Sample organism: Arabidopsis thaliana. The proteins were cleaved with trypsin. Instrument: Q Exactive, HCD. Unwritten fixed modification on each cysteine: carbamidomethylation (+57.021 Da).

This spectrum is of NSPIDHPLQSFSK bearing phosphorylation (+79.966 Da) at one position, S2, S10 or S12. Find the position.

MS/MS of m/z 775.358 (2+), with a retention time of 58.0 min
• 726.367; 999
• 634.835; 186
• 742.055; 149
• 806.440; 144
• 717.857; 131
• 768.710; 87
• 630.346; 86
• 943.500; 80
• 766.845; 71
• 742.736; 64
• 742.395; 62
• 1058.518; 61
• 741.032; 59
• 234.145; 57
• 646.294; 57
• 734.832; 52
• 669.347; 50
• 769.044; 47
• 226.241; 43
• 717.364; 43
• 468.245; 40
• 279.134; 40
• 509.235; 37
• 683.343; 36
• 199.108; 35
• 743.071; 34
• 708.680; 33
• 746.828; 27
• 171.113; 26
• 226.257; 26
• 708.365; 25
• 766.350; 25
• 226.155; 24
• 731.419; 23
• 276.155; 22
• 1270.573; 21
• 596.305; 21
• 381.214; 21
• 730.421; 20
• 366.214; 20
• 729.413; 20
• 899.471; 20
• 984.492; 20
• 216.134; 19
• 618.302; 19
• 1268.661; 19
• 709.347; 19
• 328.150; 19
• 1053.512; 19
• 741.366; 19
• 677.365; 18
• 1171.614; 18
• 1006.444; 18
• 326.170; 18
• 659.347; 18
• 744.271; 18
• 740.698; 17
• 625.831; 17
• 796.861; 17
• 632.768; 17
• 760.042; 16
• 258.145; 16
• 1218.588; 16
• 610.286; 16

Placement on S2 fits y11^2 at 634.835, y7 at 806.440 and y8 at 943.500; placement on S10 does not. S2 accounts for y11^2 at 634.835, y7 at 806.440 and y8 at 943.500, which S12 cannot do. The modification is on S2: NS(ph)PIDHPLQSFSK.

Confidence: high, 99%
Marked peaks:
216.134: y2-H2O
234.145: y2
326.170: int(PID)
381.214: y3
468.245: y4
509.235: b5-H3PO4
596.305: y5
625.831: y11-H2O^2
634.835: y11^2
646.294: b6-H3PO4
669.347: y12-H3PO4^2
726.367: p-H3PO4^2
744.271: b6
766.350: p-H2O^2
766.845: p-NH3^2
806.440: y7
943.500: y8
984.492: b9-H3PO4
1058.518: y9
1171.614: y10
1218.588: b11-H3PO4
1268.661: y11